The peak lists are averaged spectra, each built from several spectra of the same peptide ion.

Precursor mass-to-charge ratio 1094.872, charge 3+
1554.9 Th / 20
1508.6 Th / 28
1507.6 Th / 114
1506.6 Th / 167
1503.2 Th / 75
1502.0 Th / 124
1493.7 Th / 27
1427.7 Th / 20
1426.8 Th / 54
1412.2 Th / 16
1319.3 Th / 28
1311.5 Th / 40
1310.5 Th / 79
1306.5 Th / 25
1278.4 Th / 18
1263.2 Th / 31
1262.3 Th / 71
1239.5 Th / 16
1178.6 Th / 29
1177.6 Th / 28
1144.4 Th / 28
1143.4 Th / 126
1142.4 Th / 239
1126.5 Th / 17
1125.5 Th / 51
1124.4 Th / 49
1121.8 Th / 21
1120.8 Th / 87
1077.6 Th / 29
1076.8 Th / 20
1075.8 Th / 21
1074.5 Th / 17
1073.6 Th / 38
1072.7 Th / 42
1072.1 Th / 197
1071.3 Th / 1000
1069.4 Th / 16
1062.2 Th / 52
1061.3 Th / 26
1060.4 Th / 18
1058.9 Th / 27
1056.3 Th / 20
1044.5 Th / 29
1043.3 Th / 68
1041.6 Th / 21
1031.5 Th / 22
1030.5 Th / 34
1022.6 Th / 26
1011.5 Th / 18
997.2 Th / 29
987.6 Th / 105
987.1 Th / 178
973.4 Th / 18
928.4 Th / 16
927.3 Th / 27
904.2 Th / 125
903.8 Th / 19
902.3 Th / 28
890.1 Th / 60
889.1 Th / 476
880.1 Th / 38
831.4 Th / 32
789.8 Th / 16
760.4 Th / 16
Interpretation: FLAVSQNPADVPAPVPTGSQEFGAADQQGDLR (99%)
Intensity explained: 63% | Bond coverage: 9 of 31
Fragment matches: 889.1: y17^2 | 902.3: y8 | 987.1: y19^2 | 1022.6: y20^2 | 1030.5: y10 | 1031.5: y10+i | 1043.3: b10 | 1071.3: y21^2 | 1120.8: y22^2 | 1124.4: b11-18 | 1125.5: b11-17 | 1126.5: b11-17+i | 1142.4: b11 | 1143.4: b11+i | 1306.5: y12 | 1310.5: b13 | 1311.5: b13+i | 1426.8: y28^2 | 1506.6: b15 | 1507.6: b15+i

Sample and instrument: The sample originates from Rattus norvegicus. Fragmentation mode: CID. Fragment tolerance: 0.5 m/z.